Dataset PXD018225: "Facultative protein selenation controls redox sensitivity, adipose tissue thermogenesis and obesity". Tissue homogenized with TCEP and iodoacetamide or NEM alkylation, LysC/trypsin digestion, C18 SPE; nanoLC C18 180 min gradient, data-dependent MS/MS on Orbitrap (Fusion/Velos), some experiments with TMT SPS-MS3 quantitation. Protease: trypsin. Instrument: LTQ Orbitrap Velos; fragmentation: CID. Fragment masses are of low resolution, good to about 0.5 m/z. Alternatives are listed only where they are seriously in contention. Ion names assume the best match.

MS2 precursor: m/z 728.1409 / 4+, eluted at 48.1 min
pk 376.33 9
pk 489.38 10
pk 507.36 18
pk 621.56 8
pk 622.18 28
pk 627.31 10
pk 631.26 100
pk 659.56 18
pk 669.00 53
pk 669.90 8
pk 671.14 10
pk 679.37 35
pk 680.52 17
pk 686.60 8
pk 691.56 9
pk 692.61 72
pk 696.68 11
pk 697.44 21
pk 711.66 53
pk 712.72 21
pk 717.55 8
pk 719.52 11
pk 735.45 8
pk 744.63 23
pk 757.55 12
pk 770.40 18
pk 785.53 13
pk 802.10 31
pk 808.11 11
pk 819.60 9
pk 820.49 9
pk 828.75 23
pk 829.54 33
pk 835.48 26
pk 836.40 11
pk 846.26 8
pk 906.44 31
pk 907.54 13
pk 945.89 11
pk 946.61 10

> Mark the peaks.
376.33 y1; 507.36 y2; 631.26 b15+++; 669.00 b16+++; 671.14 y11++; 679.37 y4; 680.52 y4 isotope; 692.61 b17+++; 711.66 b18+++; 802.10 b21+++; 835.48 y6; 836.40 y6 isotope; 906.44 y7

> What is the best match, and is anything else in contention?
  [TMT6plex]-RPPMLTSSNQDLSPHIAGVGDMK[TMT6plex] (99%)

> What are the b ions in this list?
b15, b16, b17, b18 and b21.

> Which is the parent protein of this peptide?
Mitochondrial nicotinamide adenine dinucleotide transporter SLC25A51 (Slc25a51, Q5HZI9), residues 10 to 32.

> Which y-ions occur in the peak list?
y1, y2, y4, y6, y7 and y11.

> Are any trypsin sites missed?
The peptide contains none.